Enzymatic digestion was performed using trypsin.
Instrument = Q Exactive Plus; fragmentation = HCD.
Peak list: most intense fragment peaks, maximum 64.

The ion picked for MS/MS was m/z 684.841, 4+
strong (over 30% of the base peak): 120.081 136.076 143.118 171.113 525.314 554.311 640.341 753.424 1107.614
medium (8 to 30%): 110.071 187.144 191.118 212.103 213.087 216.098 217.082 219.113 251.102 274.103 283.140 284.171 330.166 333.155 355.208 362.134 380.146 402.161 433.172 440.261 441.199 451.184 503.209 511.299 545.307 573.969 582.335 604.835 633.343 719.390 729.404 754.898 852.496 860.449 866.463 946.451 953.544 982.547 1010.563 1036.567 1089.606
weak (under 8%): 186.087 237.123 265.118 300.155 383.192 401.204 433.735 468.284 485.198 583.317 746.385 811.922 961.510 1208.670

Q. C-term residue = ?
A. Lysine [K].

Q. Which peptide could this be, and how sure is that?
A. GIETLDYTAYTDANTPGTVIDGIAHK
Certainty: near certain
Alternatives: none

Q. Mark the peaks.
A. 110.071 imm. H; 136.076 imm. Y; 143.118 a2; 171.113 b2; 186.087 int(AN); 216.098 int(NT); 217.082 int(TD); 237.123 int(YT-28); 265.118 int(YT); 284.171 y2; 300.155 b3; 330.166 int(TLD); 355.208 y3; 362.134 int(DYT-18); 380.146 int(DYT); 383.192 b4-18; 401.204 b4; 402.161 int(TDAN); 451.184 int(DYTA); 468.284 int(PGTVI); 525.314 y5; 545.307 y11-18(2+); 554.311 y11(2+); 604.835 y12(2+); 640.341 y6; 753.424 y7; 852.496 y8; 946.451 b9-18; 953.544 y9; 1010.563 y10; 1089.606 y11-18; 1107.614 y11; 1208.670 y12

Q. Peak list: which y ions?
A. y2, y3, y5, y6, y7, y8, y9, y10, y11 and y12.

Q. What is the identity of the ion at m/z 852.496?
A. m/z 852.496 = y8; the last 8 residues (VIDGIAHK), charge 1+.

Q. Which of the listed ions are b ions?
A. b2, b3 and b4.

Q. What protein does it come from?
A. MSHA pilin protein MshA (VC_0409, H9L4Q5), residues 67 to 92.